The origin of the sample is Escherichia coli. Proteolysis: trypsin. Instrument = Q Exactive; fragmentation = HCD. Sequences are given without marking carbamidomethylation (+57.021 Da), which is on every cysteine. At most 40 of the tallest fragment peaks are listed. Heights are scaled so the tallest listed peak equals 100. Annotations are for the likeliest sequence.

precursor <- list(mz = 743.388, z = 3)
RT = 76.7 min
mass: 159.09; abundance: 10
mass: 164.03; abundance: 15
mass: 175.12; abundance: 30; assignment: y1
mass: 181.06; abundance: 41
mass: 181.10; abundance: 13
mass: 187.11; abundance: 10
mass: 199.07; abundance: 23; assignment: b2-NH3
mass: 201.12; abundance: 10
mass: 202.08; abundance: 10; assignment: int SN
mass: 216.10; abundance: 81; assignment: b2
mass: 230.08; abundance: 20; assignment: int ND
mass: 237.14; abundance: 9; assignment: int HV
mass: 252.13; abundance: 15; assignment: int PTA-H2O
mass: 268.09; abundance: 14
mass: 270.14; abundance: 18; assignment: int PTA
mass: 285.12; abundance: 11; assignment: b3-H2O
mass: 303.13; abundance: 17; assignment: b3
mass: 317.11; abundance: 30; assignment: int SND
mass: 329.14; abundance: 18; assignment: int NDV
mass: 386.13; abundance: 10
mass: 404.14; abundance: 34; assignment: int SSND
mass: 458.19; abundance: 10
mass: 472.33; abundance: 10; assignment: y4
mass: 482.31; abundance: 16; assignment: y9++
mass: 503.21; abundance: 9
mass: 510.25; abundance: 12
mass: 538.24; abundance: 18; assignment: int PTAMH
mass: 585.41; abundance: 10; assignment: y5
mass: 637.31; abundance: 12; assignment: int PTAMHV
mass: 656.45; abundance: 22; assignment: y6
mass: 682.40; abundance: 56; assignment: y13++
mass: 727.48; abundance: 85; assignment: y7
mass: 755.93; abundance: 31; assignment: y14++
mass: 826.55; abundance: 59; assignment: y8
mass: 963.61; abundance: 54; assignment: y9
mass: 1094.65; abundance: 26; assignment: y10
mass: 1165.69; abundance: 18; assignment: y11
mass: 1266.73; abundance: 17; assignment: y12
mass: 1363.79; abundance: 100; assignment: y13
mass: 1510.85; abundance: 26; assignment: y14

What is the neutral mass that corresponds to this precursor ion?
Taking the proton mass 1.00728 off the m/z and then multiplying by 3 gives 2227.142 Da.

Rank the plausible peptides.
#1 SQSSNDVFPTAMHVAALLALR: 99%

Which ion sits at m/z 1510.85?
Peak at m/z 1510.85, assigned y14: the last 14 residues (FPTAMHVAALLALR), charge 1+.